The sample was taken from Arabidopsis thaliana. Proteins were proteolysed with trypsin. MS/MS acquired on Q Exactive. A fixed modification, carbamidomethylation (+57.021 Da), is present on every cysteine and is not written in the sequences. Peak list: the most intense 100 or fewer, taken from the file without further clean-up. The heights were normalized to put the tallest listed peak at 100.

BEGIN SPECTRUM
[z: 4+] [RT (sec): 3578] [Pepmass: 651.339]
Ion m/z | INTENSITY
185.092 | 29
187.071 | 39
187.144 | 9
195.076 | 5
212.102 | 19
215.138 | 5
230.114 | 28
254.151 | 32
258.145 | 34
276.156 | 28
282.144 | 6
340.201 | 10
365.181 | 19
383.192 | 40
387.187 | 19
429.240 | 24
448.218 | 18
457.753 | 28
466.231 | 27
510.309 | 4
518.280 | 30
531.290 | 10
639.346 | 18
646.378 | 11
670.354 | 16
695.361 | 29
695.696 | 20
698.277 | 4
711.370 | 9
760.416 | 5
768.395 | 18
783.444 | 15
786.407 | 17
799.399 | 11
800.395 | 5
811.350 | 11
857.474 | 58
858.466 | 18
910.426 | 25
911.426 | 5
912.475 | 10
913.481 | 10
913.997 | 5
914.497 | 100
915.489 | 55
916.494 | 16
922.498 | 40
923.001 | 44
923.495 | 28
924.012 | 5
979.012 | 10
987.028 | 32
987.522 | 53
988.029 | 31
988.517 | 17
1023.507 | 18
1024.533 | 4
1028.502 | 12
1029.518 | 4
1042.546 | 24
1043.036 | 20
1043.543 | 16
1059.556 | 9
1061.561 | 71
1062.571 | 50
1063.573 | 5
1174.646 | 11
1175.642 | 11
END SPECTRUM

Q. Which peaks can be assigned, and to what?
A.
- y2 +EK, 276.156
- y4 +LE, 518.280
- y5 +K, 646.378
- y6 +N, 760.416
- y7 +P, 857.474
- y7 2+, 429.240
- y8 +G, 914.497
- y8 2+, 457.753
- y9 +F, 1061.561
- y9 2+, 531.290
- y10 +I, 1174.646
- y16 2+, 922.498
- y17 2+ +E, 987.028
- y20 3+ +TTQ, 768.395
- b2 +EG, 187.071
- y2-H2O, 258.145
- y3-H2O, 387.187
- y16-NH3 2+, 913.997
- y18-NH3 2+, 1042.546
- b3-H2O, 282.144
- b4-H2O, 383.192
- internal LT-CO, 187.144
- internal PN, 212.102
- internal LT, 215.138
- internal TQ, 230.114
- internal PNKLEE, 711.370
- y16 2+ M+1, 923.001
- y16 2+ M+2, 923.495
- y17 2+ M+1, 987.522
- y17 2+ M+2, 988.029
- y9 M+1, 1062.571
- y9 M+2, 1063.573
- y10 M+1, 1175.642

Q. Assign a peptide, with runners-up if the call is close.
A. EGLTTQEGEDRIVIFGPNKLEEK 0.99